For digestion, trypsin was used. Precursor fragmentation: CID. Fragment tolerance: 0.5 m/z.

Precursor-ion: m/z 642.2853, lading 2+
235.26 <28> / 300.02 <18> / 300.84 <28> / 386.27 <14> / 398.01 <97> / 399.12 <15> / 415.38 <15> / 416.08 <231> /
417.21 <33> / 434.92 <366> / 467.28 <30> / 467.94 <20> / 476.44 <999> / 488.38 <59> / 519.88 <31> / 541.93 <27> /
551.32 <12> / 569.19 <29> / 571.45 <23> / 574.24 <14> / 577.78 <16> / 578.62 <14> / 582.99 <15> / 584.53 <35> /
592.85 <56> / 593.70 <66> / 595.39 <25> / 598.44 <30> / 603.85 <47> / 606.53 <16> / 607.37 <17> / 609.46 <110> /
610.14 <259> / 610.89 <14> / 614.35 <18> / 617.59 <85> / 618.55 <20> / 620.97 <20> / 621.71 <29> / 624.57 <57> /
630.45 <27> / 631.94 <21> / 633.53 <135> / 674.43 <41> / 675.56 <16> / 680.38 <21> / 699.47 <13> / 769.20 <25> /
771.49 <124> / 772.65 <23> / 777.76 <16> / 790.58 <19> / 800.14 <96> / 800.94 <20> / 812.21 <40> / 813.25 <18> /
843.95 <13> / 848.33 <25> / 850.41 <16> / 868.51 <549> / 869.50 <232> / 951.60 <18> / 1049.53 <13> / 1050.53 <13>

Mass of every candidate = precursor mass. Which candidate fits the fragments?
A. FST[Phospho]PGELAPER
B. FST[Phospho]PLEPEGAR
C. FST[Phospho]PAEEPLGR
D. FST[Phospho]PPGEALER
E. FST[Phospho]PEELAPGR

Answer: D
The matched b and y ions number 10 for A, 8 for B, 10 for C, 12 for D and 8 for E.

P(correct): 95%
Annotated peaks: y9-H3PO4(2+) = 476.44, y8 = 868.51, y8(2+) = 434.92, b5 = 610.14, y8+i = 869.50, b3 = 416.08, p-H2O(2+) = 633.53, y7 = 771.49, b3-H2O = 398.01, y5 = 617.59, y4 = 488.38, y6 = 674.43, y10-H3PO4(2+) = 519.88, b6-H3PO4 = 569.19, b2 = 235.26, y7+i = 772.65, y5+i = 618.55, y9-H3PO4 = 951.60, y6+i = 675.56, b4-H3PO4 = 415.38, b3-H2O+i = 399.12